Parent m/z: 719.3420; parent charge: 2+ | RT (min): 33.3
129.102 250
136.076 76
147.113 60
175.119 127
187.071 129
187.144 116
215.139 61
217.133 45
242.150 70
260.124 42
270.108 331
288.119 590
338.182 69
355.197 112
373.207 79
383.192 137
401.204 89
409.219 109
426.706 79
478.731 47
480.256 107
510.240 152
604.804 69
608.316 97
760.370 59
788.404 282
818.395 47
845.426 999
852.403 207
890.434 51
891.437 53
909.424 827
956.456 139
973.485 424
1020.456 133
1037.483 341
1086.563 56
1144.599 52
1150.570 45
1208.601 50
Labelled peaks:
175.119,y1 +R
338.182,y2 +Y
409.219,y3 +A
480.256,y4 +A
608.316,y5 +Q
852.403,y7 +PM(ox)
426.706,y7++
909.424,y8 +G
1037.483,y9 +Q
1150.570,y10 +L
187.071,b2 +AD
288.119,b3 +T
401.204,b4 +L
788.404,y7-CH4SO
845.426,y8-CH4SO
973.485,y9-CH4SO
1020.456,y9-NH3
1086.563,y10-CH4SO
270.108,b3-H2O
383.192,b4-H2O
260.124,a3
373.207,a4
187.144,internal TL-CO
215.139,internal TL
242.150,internal LQ
136.076,Imm-Y
Call: ADTLQGPM(ox)QAAYR
Confidence: 99%
Other possibilities: nothing close
Modifications: oxidation on M8
Formula: C60H96N18O21S
Calculated monoisotopic mass: 1436.6718 Da
Precursor mass error: -1.6 ppm
Backbone bonds with an ion: 10 of 12
From protein: Enhancer of mRNA-decapping protein 4 (EDC4, Q6P2E9)
Position in protein: 1103-1115
Measured neutral mass: 1436.669 Da

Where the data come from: Taxonomy: Homo sapiens. Recorded for this sample: clinical group: histologically normal; time: fetal; material: gut; extract: basic reversed-phase peptide fractionation; method: basic reversed-phase fractionation, LTQ Orbitrap Elite; fraction: 03. How were the ions fragmented? By HCD.